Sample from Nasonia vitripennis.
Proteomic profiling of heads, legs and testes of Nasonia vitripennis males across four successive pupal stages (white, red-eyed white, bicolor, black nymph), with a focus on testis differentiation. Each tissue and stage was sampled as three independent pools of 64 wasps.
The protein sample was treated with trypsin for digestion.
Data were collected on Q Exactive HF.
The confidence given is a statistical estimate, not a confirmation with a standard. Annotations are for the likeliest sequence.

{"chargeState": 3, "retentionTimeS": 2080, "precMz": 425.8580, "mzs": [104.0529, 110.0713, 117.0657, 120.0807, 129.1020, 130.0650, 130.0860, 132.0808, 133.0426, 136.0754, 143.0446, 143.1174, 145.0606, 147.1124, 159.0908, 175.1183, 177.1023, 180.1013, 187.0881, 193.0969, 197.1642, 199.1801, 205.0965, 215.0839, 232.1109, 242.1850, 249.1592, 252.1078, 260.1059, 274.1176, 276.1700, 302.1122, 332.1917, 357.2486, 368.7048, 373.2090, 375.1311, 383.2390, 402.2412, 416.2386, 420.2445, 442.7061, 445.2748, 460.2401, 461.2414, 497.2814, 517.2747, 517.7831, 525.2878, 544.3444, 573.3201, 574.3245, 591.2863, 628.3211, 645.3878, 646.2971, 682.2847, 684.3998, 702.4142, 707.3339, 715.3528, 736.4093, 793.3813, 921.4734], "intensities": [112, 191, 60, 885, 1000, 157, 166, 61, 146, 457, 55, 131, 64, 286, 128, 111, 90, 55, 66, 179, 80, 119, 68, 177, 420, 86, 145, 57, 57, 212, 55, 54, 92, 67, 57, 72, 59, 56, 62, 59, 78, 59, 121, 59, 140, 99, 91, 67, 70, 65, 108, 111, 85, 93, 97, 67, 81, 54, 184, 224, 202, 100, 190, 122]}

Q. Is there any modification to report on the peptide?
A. Yes, modified as follows: carbamidomethylation on C1.

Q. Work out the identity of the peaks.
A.
- y(1), 147.1124
- y(3), 383.2390
- y(4), 497.2814
- y(5), 628.3211
- y(6), 715.3528
- b(2), 260.1059
- b(3), 375.1311
- y(1)-H2O, 129.1020
- y(1)-NH3, 130.0860
- y(7)-NH3^2, 442.7061
- a(1), 133.0426
- a(2), 232.1109
- M immonium, 104.0529
- H immonium, 110.0713
- W immonium, 159.0908

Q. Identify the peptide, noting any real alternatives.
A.
#1 C(cam)VDWSMNHVK, 99%
Likely co-fragmented peptide: FGTVLGQK [z=2] - b(2) 205.0965, y(3) 332.1917, y(4) 445.2748, y(5) 544.3444, y(6) 645.3878, y(7) 702.4142